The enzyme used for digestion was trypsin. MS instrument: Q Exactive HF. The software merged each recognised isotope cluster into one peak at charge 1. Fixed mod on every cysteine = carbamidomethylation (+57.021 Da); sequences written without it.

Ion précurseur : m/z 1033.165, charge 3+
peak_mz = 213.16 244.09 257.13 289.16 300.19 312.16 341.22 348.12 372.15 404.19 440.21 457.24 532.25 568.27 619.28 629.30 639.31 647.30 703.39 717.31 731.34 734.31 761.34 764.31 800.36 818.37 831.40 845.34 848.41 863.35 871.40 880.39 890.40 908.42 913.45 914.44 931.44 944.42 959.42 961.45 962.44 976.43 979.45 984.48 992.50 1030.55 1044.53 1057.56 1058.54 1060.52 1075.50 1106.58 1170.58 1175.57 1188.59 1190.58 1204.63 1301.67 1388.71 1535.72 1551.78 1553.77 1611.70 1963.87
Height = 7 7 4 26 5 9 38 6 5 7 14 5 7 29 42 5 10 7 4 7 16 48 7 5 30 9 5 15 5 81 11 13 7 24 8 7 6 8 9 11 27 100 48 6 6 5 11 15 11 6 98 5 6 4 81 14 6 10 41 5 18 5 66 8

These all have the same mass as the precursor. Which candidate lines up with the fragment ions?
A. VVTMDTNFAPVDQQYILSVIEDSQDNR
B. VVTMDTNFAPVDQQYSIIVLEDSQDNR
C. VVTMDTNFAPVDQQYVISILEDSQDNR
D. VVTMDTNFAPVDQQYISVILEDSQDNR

Select B (VVTMDTNFAPVDQQYSIIVLEDSQDNR).

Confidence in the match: 99%
Interpreted peaks:
213.16	internal-IV
244.09	internal-DQ
257.13	internal-QQ
289.16	y2
300.19	b3
312.16	internal-PVD
348.12	internal-TMD
372.15	internal-DQQ
404.19	y3
440.21	internal-PVDQ
532.25	y4
568.27	internal-PVDQQ
619.28	y5
629.30	b6-H2O
647.30	b6
731.34	internal-PVDQQY
734.31	y6
761.34	b7
845.34	y7-H2O
863.35	y7
890.40	b8-H2O
908.42	b8
959.42	y8-NH3
961.45	b9-H2O
962.44	b9-NH3
976.43	y8
979.45	b9
1075.50	y9
1170.58	y10-H2O
1175.57	b11
1188.59	y10
1301.67	y11
1388.71	y12
1551.78	y13